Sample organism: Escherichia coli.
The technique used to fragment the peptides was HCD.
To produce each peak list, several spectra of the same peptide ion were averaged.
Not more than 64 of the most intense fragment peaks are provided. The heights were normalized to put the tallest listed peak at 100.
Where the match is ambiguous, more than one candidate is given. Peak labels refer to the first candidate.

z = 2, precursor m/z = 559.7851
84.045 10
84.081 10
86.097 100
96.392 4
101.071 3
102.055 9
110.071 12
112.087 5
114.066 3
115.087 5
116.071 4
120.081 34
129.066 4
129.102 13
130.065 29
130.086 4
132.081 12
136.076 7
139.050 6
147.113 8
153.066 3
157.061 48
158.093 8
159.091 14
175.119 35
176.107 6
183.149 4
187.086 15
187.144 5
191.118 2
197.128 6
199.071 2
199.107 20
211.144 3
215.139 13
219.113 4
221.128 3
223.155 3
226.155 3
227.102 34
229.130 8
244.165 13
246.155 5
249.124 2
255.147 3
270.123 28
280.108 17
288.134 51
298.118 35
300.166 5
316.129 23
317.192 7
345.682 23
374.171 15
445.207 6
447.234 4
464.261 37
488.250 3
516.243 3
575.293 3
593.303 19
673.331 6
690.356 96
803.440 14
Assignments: 84.05 -> Imm-E-18 | 86.10 -> Imm-L/I | 102.06 -> a1 | 112.09 -> Imm-R-17 | 120.08 -> Imm-F | 158.09 -> y1-17 | 159.09 -> Imm-W | 175.12 -> y1 | 183.15 -> internal-LP-28 | 191.12 -> internal-FA-28 | 199.11 -> internal-PE-28 | 211.14 -> internal-LP | 219.11 -> internal-FA | 227.10 -> internal-PE | 229.13 -> y2-17 | 246.16 -> y2 | 288.13 -> a2 | 298.12 -> b2-18 | 300.17 -> y3-17 | 316.13 -> b2 | 317.19 -> y3 | 345.68 -> y6^2+ | 374.17 -> internal-PEF | 445.21 -> internal-PEFA | 447.23 -> y4-17 | 464.26 -> y4 | 516.24 -> internal-PEFAA | 575.29 -> y5-18 | 593.30 -> y5 | 673.33 -> y6-17 | 690.36 -> y6 | 803.44 -> y7
Sequences that fit:
  EWLPEFAAR (firm)
Modifications: none; Elemental formula: C53H75N13O14; Calculated monoisotopic mass: 1117.5556 Da; Matched intensity: 68%; Cleavages seen: 7 of 8